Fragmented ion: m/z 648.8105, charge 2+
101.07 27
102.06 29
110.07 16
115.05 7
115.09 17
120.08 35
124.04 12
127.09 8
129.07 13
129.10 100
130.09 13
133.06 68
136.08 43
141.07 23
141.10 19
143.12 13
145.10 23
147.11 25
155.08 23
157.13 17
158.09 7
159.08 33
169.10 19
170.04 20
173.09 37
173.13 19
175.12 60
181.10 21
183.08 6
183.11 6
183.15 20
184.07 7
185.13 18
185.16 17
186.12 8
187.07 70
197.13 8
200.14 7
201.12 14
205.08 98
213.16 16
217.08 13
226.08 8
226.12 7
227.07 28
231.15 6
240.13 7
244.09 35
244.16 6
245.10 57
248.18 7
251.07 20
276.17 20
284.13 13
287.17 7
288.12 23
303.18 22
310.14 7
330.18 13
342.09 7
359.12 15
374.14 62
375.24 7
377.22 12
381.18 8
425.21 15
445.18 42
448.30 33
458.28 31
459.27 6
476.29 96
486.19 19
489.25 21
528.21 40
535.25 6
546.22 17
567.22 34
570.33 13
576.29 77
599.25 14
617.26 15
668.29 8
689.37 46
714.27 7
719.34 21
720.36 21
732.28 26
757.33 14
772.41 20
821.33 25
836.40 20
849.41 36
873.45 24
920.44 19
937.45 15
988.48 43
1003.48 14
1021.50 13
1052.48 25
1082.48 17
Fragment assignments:
y2: 205.08
y8: 821.33
b2: 276.17
b3: 377.22
b4: 476.29
b6: 720.36
b7: 849.41
b7++: 425.21
b8: 920.44
b9: 1021.50
y2-H2O: 187.07
y8-CH4SO: 757.33
b4-H2O: 458.28
b9-H2O: 1003.48
a2: 248.18
internal TAD: 288.12
internal PM(+15.99)E: 374.14
internal PM(+15.99)EA: 445.18
internal PM(+15.99)EAT: 546.22
internal PM(+15.99)EATA: 617.26
imm(E): 102.06
imm(F): 120.08
Candidates, best first:
1. KFTVPM(+15.99)EATADA: 99%
Theoretical neutral mass: 1295.6068 Da | Precursor error: -0.2 ppm | Share of listed intensity explained: 30% | Bond coverage: 8 of 11 | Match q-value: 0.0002 | Protein: Glutathione S-transferase (D9Q98_006991, A0A9D4TJ90) | Residues: 264-275 | Order taken from the database: K1-F2, P5-M6, D11-A12
Apparently also in the isolation window: DQDTM(+15.99)LSWQR (2+), giving y1 175.12, b2 244.09, y2 303.18, b3 359.12, y3 489.25, y4 576.29, y5 689.37, y8 1052.48

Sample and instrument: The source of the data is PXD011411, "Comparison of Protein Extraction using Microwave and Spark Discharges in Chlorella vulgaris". The sample material stems from Chlorella vulgaris. Conditions of this sample: material: whole cells; treatment: spark discharge; extract: pellet; time: directly processed. Protease used: trypsin. Note that the data were acquired on Q Exactive with HCD fragmentation.